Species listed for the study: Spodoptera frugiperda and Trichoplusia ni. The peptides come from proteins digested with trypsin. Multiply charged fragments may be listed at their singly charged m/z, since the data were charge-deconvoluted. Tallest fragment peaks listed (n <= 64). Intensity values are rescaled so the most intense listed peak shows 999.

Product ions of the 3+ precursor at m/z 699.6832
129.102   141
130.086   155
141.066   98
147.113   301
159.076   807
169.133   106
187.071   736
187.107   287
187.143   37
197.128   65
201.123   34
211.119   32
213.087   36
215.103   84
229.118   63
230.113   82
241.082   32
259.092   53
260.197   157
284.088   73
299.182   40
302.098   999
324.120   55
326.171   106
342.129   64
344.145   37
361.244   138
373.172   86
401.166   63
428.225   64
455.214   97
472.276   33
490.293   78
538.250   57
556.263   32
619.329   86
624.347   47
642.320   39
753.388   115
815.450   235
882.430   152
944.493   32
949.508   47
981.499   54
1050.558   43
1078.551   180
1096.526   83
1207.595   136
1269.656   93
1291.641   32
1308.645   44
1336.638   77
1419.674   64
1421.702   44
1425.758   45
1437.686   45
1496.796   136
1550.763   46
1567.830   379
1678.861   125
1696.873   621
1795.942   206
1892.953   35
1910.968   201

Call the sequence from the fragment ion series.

The precursor ion at m/z 699.6832 carries charge 3+, so its neutral mass is 2096.028 Da.

y-ion ladder, read starting at the C-terminus, from H2O plus a proton (19.018):
y1 147.113: +128.095 = K
y2 260.197: +113.084 = L/I
y3 361.244: +101.047 = T
y5 619.329: +258.085 = perhaps E + E
y7 815.450: +196.121 = a mass that would fit P + V
y8 944.493: +129.043 = E
y 1269.656: +325.163 = residues not identified by this step
y 1425.758: +156.102 = R
y 1496.796: +71.038 = A
y 1567.830: +71.034 = A
y 1696.873: +129.043 = E
y 1795.942: +99.069 = V
y 1910.968: +115.026 = D
Step from the final y ion to the whole peptide (MH+): 186.07 = a mass that would fit W, or A + D, or E + G

b-ion ladder, read starting at the N-terminus, from a single proton (1.007):
b 187.071: +186.064 = a mass that would fit W, or A + D, or E + G
b 302.098: +115.027 = D
b 401.166: +99.068 = V

These singly charged ions give only part of the sequence: <186.064>DVEAAR<325.163>E<196.121><258.085>TLK. L is written for L/I.

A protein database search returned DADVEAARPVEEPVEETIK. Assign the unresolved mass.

186.064 Da is DA, whose residues add up to 186.064.
325.163 Da is PVE, whose residues add up to 325.164.
196.121 Da is PV, whose residues add up to 196.121.
258.085 Da is EE, whose residues add up to 258.085.
The peptide's calculated mass is 2096.027 Da.

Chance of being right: 99%
Identified fragments: 129.102: y1-H2O | 130.086: y1-NH3 | 147.113: y1 | 159.076: a2 | 169.133: internal-PV-CO | 187.071: b2 | 187.107: internal-DV-CO | 197.128: internal-PV | 201.123: internal-VE-CO | 215.103: internal-DV | 229.118: internal-VE | 241.082: internal-EE-H2O | 259.092: internal-EE | 260.197: y2 | 284.088: b3-H2O | 299.182: internal-AAR | 302.098: b3 | 326.171: internal-PVE | 344.145: internal-DVE | 361.244: y3 | 373.172: a4 | 401.166: b4 | 428.225: internal-EAAR | 455.214: internal-PVEE | 472.276: y4-H2O | 556.263: internal-PVEET | 619.329: y5 | 815.450: y7 | 944.493: y8 | 1269.656: y11 | 1425.758: y12 | 1496.796: y13 | 1567.830: y14 | 1678.861: y15-H2O | 1696.873: y15 | 1795.942: y16 | 1892.953: y17-H2O | 1910.968: y17